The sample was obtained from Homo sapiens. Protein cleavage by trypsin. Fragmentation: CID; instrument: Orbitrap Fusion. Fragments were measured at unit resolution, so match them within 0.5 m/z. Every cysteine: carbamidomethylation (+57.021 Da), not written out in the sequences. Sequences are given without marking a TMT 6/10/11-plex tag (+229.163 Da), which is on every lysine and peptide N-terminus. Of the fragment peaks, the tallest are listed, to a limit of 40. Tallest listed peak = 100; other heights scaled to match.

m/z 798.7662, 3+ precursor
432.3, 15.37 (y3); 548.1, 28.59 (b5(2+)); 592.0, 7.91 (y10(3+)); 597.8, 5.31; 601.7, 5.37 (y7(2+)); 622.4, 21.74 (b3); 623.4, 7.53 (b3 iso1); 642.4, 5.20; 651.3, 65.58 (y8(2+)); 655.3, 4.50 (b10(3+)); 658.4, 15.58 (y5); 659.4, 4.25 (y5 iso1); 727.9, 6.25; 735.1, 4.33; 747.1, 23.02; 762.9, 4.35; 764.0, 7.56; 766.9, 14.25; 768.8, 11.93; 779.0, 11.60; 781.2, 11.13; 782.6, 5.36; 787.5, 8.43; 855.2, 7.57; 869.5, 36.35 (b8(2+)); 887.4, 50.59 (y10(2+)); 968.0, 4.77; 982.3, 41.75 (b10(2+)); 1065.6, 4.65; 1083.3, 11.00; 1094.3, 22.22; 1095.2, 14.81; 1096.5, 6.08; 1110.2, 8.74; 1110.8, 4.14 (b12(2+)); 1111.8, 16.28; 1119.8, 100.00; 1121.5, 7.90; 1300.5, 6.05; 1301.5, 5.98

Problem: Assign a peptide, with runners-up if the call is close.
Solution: YNDKDVWKPEPCR [confident, 99%]

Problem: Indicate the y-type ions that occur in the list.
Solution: y3, y5, y7, y8 and y10.

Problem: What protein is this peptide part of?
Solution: Collagen alpha-1(II) chain (COL2A1, P02458), residues 41 to 53.

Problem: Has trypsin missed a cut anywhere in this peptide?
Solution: Missed sites: 1, after K4.